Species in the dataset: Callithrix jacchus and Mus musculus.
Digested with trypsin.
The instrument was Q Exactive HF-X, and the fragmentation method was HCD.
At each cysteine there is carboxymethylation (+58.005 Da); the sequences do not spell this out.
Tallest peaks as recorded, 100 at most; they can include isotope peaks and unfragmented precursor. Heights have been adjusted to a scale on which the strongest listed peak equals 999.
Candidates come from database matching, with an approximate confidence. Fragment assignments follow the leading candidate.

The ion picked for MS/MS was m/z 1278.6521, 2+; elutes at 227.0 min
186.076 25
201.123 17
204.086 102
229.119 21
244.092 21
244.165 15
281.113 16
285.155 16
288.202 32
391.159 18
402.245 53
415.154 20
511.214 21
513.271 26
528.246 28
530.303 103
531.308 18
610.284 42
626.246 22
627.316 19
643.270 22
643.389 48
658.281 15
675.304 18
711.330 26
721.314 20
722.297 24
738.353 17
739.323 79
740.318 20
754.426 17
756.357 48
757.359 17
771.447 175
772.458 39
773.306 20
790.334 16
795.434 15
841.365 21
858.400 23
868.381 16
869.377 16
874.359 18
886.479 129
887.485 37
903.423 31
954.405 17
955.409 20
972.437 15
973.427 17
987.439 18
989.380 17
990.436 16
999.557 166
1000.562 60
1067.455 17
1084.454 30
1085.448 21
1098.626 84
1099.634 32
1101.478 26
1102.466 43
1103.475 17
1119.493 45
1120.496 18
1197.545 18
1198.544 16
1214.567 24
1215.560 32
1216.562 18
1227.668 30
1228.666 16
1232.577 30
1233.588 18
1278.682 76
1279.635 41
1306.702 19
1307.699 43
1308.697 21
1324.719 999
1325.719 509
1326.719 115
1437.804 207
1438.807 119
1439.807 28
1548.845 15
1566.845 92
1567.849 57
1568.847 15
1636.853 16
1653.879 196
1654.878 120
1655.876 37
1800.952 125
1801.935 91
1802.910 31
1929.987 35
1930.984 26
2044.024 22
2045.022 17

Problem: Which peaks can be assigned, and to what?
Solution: y2 at 288.202; y3 at 402.245; y4 at 530.303; y5 at 643.389; y6 at 771.447; y7 at 886.479; y8 at 999.557; y9 at 1098.626; y10 at 1227.668; y11 at 1324.719; y12 at 1437.804; y13 at 1566.845; y14 at 1653.879; y15 at 1800.952; y16 at 1929.987; y17 at 2044.024; b2 at 229.119; b5 at 513.271; b7 at 756.357; b8 at 903.423; b10 at 1119.493; b11 at 1232.577; y6-NH3 at 754.426; y11-H2O at 1306.702; y11-NH3 at 1307.699; y13-H2O at 1548.845; y14-NH3 at 1636.853; b6-NH3 at 610.284; b7-NH3 at 739.323; b9-H2O at 972.437; b9-NH3 at 973.427; b10-H2O at 1101.478; b10-NH3 at 1102.466; b11-H2O at 1214.567; b11-NH3 at 1215.560; a2 at 201.123; int NE at 244.092; int LGN at 285.155; int NEF at 391.159; int GNNE at 415.154; y4 isotope at 531.308; b7 isotope at 757.359; y7 isotope at 887.485; y8 isotope at 1000.562; y9 isotope at 1099.634; b10-NH3 isotope at 1103.475; b10 isotope at 1120.496; b11-NH3 isotope at 1216.562; y10 isotope at 1228.666; b11 isotope at 1233.588; y11-NH3 isotope at 1308.697; y11 isotope at 1325.719; y11 2nd isotope at 1326.719; y12 isotope at 1438.807; y12 2nd isotope at 1439.807; y13 isotope at 1567.849; y13 2nd isotope at 1568.847; y14 isotope at 1654.878; y14 2nd isotope at 1655.876; y16 isotope at 1930.984; y17 isotope at 2045.022

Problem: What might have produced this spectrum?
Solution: LDLGNNEFSELPEVLDQIQNLR (confidence 0.99)

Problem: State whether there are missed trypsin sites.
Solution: Missed cleavages: none.